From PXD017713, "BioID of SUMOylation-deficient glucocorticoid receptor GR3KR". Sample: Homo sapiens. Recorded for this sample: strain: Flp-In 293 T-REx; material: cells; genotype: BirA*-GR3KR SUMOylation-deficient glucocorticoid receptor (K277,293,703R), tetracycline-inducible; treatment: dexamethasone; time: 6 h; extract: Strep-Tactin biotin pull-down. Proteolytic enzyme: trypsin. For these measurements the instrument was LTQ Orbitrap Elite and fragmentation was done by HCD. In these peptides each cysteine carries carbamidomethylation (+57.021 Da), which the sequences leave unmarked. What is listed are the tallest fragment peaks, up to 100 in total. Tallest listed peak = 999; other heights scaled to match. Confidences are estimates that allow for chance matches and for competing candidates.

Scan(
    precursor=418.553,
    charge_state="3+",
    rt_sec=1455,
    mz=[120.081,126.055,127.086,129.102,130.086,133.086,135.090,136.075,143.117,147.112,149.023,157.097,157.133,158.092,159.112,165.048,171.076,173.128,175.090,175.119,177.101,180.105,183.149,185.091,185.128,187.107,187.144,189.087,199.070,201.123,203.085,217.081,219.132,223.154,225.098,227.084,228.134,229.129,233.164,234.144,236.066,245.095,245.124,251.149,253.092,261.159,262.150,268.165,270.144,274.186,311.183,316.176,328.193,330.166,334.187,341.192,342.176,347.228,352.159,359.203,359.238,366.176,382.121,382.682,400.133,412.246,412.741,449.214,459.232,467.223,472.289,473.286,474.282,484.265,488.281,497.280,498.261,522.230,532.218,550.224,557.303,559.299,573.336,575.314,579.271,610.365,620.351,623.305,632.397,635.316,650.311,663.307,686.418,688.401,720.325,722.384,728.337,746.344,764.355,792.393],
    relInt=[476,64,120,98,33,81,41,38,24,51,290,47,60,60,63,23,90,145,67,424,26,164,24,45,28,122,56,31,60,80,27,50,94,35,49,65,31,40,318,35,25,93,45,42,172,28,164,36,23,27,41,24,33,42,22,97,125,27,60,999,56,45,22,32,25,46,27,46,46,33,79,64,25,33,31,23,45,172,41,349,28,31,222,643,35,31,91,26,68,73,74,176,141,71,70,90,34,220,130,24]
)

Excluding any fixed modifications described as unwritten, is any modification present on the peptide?
None.

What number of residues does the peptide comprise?
The peptide has 11 residues.

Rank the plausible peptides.
ESVDHLTIPSR
P(correct): 99%

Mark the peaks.
y1-NH3 at 158.092, y1 at 175.119, y3++ at 180.105, a2 at 189.087, b2-H2O at 199.070, b2 at 217.081, y4-NH3++ at 228.134, y2-NH3 at 245.124, y2 at 262.150, y3-H2O at 341.192, y3-NH3 at 342.176, internal VDH at 352.159, y3 at 359.203, internal DHL at 366.176, b7-H2O++ at 382.682, y7++ at 412.246, internal DHLT at 467.223, y4 at 472.289, b5-H2O at 550.224, y5 at 573.336, b6-H2O at 663.307, y6 at 686.418, b7-H2O at 764.355

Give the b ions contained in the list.
b2.